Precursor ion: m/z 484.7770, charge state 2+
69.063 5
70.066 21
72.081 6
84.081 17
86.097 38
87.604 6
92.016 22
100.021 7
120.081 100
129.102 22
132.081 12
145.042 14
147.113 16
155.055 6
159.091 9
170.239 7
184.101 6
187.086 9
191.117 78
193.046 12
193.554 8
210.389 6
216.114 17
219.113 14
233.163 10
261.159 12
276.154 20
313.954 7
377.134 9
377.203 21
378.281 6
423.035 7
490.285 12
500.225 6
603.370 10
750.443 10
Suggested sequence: not identified
Neutral mass: 967.539 Da

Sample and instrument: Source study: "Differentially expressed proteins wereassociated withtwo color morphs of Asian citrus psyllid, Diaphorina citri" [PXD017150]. The analysed material came from Diaphorina citri. The proteins had been digested by trypsin. Spectrometer: Q Exactive.